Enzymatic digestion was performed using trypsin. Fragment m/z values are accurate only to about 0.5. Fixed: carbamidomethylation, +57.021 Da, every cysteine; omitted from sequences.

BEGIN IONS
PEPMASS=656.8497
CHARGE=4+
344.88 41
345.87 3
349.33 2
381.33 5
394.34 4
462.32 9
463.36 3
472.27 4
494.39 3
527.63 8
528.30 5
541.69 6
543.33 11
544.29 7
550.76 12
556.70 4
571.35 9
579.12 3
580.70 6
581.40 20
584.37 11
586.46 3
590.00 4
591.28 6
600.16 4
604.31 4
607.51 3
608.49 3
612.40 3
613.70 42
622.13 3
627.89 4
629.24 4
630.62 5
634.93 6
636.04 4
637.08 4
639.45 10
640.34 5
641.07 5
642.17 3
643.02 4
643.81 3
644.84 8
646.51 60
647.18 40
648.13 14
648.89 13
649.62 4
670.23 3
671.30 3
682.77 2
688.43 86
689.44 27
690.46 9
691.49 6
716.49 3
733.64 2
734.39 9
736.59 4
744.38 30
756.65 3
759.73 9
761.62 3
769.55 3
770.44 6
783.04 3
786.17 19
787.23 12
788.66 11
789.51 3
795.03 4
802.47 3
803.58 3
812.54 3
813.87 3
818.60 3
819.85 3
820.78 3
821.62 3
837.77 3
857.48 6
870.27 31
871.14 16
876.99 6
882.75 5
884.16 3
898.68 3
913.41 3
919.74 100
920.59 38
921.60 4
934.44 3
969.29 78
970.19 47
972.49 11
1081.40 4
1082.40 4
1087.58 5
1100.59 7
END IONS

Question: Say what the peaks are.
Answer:
m/z 349.33: y3 +SSR
m/z 462.32: y4 +L
m/z 591.28: y5 +E
m/z 688.43: y6 +P
m/z 344.88: y6++
m/z 584.37: y16+++
m/z 786.17: b13++
m/z 870.27: b15++ +PA
m/z 919.74: b16++ +V
m/z 613.70: b16+++
m/z 969.29: b17++ +V
m/z 646.51: b17+++
m/z 788.66: b21+++
m/z 759.73: b20+++ or b6
m/z 463.36: y4 13C
m/z 689.44: y6 13C

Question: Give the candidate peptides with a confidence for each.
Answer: FKELLQDHSMLEVPAVVPELSSR
Chance of being right: 0.99

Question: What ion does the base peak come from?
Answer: Peak at m/z 919.74, assigned b16++: the first 16 residues (FKELLQDHSMLEVPAV), charge 2+.

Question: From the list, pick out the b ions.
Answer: b13, b15, b16, b17 and b21.

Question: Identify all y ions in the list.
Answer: y3, y4, y5, y6 and y16.